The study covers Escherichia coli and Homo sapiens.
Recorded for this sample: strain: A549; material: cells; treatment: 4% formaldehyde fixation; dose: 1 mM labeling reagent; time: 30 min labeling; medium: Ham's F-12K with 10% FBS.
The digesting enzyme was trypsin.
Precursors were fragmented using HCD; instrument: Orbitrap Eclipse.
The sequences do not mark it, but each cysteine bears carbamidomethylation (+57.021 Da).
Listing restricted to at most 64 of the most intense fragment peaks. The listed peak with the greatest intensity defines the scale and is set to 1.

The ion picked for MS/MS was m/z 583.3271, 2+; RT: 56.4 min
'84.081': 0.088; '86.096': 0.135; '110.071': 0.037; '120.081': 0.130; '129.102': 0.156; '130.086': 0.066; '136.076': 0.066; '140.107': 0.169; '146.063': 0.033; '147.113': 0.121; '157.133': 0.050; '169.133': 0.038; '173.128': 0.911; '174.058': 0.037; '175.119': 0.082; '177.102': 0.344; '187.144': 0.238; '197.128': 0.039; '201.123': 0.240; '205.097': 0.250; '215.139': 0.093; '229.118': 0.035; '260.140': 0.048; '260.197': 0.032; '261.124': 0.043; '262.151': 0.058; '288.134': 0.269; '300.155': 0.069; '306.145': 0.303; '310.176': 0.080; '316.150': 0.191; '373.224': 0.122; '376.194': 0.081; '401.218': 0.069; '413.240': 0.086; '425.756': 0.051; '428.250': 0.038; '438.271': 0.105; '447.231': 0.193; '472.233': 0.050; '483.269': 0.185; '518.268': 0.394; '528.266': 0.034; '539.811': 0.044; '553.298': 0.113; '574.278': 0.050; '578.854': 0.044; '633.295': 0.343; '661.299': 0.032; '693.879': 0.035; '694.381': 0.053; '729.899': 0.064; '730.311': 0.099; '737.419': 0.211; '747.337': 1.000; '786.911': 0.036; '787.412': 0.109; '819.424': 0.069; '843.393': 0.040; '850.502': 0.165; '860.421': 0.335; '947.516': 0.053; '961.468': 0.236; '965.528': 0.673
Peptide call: SIDLK(prop)DKYK
Probability: 90%
Modified residues: propionylation on K5
Formula: C53H88N12O17
Precursor mass error: +0.5 ppm
Intensity explained: 39%
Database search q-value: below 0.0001
Protein: 60 kDa heat shock protein, mitochondrial (HSPD1, P10809)
Location: 83-91
Stretches of unproven order: none
Fragment ions:
- a2+, 173.128
- y7+, 965.528
- b2+, 201.123
- y5+, 737.419
- b3+, 316.150
- y7++, 483.269
- y6+, 850.502
- y1-H2O+, 129.102
- Imm-L/I, 86.096
- y1+, 147.113
- y4+, 553.298
- y3+, 438.271
- Imm-K-NH3, 84.081
- internal DLK(prop), 413.240
- y2+, 310.176
- Imm-Y, 136.076
- y1-NH3+, 130.086
- y7-H2O+, 947.516
- y6++, 425.756
- y8++, 539.811
- internal K(prop)DK, 428.250
- internal DLK(prop)D, 528.266